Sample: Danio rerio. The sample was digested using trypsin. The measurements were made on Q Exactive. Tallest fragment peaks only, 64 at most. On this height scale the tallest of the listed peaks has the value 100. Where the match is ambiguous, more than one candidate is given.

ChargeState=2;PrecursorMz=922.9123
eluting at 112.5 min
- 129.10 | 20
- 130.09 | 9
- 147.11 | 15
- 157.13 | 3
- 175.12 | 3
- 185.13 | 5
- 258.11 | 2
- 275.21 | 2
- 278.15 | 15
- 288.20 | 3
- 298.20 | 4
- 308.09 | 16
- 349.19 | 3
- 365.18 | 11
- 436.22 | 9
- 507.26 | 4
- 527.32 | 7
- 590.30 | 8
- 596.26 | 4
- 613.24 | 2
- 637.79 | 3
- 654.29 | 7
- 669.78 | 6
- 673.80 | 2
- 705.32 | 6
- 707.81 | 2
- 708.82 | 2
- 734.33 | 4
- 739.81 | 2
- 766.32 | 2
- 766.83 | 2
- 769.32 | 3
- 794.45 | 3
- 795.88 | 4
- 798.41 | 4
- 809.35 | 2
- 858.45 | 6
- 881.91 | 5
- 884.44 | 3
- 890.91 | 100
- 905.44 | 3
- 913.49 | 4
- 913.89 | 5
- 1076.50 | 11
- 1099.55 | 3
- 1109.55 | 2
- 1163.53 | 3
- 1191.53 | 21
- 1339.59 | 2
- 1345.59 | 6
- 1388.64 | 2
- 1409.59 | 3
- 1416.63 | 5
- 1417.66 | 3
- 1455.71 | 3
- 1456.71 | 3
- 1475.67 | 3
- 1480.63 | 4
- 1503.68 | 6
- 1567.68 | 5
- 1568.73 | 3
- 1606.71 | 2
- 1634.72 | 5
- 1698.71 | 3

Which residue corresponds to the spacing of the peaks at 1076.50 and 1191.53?
With a residue mass of 115.03, aspartate (D) matches the gap of 115.03.

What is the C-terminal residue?
K, that is, lysine.

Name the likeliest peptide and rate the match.
1. LAEQAERYDDM(+15.99)AASMK | strong, 90%
2. LAEQAERYDDM(+15.99)ASAMK | very weak, 5%
More than one sequence is compatible with the scan.

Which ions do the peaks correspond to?
y1-H2O: 129.10
y1-NH3: 130.09
y1: 147.11
a2: 157.13
b2: 185.13
y2: 278.15
y3: 365.18
y4: 436.22
y5: 507.26
y6-CH4SO: 590.30
b10^2: 596.26
y6: 654.29
b11^2: 669.78
y7: 769.32
b7: 798.41
precursor-CH4SO^2: 890.91
b9: 1076.50
a10: 1163.53
b10: 1191.53
y12-CH4SO: 1339.59
b12-CH4SO: 1345.59
b12: 1409.59
b13-CH4SO: 1416.63
b13: 1480.63
b14-CH4SO: 1503.68
b15-CH4SO: 1634.72
b15: 1698.71

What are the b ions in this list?
b2, b7, b9, b10, b11, b12, b13 and b15.

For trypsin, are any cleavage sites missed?
1 (after R7).